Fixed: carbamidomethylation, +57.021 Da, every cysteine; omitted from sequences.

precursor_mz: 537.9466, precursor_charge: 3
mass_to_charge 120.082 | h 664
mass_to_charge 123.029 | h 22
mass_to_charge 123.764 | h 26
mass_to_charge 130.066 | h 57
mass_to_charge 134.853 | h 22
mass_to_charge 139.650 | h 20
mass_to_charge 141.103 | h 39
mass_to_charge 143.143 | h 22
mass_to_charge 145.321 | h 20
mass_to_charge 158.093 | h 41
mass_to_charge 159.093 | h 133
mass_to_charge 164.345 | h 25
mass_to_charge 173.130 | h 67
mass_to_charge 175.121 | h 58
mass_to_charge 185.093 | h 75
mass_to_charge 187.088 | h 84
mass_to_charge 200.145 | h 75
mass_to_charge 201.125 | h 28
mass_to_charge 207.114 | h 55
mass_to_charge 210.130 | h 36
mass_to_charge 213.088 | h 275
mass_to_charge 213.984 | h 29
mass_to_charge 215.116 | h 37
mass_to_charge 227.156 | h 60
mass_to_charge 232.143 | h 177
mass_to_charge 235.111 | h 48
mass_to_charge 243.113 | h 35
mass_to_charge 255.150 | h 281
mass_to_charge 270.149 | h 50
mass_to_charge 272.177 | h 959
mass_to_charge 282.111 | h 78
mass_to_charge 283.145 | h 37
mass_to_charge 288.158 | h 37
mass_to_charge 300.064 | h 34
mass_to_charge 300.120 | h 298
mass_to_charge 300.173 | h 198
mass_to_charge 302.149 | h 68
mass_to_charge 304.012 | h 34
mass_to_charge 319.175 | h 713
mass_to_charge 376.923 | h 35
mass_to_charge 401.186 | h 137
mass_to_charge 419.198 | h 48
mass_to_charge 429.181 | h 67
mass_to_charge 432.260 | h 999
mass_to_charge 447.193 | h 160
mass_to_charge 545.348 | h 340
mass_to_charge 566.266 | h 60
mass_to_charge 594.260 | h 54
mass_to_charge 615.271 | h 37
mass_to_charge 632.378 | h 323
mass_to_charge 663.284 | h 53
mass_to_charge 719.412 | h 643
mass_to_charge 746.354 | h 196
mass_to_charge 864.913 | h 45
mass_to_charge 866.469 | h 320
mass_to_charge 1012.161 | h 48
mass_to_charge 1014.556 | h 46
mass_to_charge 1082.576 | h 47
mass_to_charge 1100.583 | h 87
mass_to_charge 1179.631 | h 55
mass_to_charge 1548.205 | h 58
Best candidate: WIPDSFFSSLLSGR (very high)
PTMs: none | Chemical formula: C76H110N18O21 | Calculated mass: 1610.8093 Da | Bonds covered: 10 of 13 | Stretches of unproven order: W1-I2, P3-D4, S5-F6
Assignments:
y1 175.121
y2 232.143
y3 319.175
y4 432.260
y5 545.348
y6 632.378
y7 719.412
y10 1100.583
b2 300.173
b6 746.354
y1-NH3 158.093
y2-NH3 215.116
y3-NH3 302.149
y10-H2O 1082.576
a2 272.177
internal SL-CO 173.130
internal PD-CO 185.093
internal SL 201.125
internal SF-CO 207.114
internal PD 213.088
internal SF 235.111
internal SSL-H2O 270.149
internal PDS-H2O 282.111
internal SSL 288.158
internal PDS 300.120
internal PDSF 447.193
internal PDSFF 594.260
imm. F 120.082
imm. W 159.093

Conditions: Biological source: Homo sapiens. Which fragmentation method? HCD.